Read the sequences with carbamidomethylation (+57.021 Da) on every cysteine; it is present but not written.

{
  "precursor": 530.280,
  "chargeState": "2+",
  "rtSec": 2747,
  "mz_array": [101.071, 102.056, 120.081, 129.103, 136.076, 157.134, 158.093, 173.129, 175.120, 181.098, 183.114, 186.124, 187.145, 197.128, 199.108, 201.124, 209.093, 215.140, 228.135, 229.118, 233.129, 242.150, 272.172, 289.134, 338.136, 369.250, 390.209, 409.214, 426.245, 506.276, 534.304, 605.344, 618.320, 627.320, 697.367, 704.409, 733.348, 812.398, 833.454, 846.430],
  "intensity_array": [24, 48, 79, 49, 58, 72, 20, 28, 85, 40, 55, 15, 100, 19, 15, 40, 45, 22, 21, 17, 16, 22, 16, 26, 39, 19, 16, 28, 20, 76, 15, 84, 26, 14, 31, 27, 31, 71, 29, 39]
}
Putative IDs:
- EPEVVSIMR, 0.99
Mods: none
Chemical formula: C45H78N12O15S
Intensity explained: 33%
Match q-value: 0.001
Measured neutral mass: 1058.545 Da
Fragment annotation: y1 = 175.120, y4 = 506.276, y5 = 605.344, y6 = 704.409, y7 = 833.454, y1-NH3 = 158.093, y2-NH3 = 289.134, b2-H2O = 209.093, b3-H2O = 338.136, a1 = 102.056, a2 = 199.108
Another precursor seems to contribute: TLLDIDNTR, charge 2, m/z 530.79; its peaks: b2 = 215.140, y3 = 390.209, y5 = 618.320, y6 = 733.348, y7 = 846.430

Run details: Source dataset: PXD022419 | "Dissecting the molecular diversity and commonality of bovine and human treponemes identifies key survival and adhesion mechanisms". Experimental condition: organism: Treponema sp. T19; material: cell pellet. The peptides come from proteins digested with trypsin. Instrument of acquisition: Q Exactive.